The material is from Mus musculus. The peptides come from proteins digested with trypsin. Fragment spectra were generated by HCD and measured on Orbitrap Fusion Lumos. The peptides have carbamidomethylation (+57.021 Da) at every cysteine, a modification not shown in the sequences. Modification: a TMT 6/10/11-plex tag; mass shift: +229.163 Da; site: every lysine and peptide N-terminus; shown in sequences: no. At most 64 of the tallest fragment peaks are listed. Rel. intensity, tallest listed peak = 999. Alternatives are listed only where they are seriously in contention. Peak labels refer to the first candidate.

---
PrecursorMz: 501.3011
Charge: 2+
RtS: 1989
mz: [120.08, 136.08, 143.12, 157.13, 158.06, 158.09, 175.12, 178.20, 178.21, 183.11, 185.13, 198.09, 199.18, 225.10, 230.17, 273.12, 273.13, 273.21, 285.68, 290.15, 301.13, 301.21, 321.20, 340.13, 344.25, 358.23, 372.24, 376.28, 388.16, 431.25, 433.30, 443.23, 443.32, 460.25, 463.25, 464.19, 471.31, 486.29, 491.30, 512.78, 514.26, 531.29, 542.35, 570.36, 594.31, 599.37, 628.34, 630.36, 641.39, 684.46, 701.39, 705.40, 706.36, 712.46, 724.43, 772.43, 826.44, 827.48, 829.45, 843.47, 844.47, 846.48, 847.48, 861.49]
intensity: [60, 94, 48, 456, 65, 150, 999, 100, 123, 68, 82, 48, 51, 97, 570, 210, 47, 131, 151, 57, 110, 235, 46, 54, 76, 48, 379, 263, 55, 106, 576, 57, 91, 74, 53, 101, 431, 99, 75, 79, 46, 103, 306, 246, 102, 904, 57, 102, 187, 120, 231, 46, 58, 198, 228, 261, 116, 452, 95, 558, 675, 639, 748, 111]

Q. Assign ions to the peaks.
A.
  175.12 y1
  290.15 y2
  460.25 y4
  531.29 y5
  630.36 y6
  701.39 y7
  301.21 b1
  372.24 b2
  471.31 b3
  542.35 b4
  599.37 b5
  712.46 b6
  827.48 b7
  158.09 y1-NH3
  273.12 y2-NH3
  443.23 y4-NH3
  514.26 y5-NH3
  273.21 a1
  344.25 a2
  443.32 a3
  684.46 a6
  230.17 intact tag

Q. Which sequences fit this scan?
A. AAVAGLDR - very high

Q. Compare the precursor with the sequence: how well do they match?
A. The calculated value is m/z 501.3007, and the resulting error is +0.8 ppm.

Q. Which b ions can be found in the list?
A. b1, b2, b3, b4, b5, b6 and b7.